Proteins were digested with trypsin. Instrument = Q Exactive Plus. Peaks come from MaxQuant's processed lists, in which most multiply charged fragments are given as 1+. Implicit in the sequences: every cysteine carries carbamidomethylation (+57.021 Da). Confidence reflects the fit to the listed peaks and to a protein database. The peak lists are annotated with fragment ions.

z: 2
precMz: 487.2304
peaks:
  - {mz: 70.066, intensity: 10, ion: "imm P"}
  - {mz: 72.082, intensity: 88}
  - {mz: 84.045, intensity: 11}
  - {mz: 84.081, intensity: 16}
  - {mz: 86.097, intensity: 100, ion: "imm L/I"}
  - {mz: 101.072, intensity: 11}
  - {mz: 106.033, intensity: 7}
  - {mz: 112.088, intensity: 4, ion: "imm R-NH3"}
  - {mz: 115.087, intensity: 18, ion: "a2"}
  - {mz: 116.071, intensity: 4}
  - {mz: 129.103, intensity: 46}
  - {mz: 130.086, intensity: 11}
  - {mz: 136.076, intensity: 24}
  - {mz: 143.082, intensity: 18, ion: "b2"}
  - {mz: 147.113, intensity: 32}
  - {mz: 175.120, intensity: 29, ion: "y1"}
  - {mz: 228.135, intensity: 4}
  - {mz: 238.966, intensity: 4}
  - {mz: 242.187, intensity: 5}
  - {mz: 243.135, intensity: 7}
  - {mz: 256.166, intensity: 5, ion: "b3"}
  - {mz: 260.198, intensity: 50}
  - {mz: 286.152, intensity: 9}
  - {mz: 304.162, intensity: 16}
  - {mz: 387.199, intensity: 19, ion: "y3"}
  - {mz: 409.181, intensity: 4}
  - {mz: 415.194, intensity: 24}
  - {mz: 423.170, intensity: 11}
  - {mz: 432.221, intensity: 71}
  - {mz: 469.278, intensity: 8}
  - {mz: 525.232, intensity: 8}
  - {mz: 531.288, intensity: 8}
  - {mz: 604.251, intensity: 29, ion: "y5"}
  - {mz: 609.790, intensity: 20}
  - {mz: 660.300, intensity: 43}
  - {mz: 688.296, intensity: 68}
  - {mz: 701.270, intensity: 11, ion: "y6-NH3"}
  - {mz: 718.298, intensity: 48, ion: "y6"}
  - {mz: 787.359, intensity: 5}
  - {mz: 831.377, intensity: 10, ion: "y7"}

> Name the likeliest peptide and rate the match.
AALNGCPDR - 0.99

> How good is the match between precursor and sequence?
Calculated m/z 487.2296 implies an error of +1.6 ppm.

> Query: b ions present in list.
b2 and b3.

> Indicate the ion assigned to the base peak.
m/z 86.097 is labelled imm L/I, which refers to the immonium ion of leucine or isoleucine.

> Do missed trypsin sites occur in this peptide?
Zero missed sites.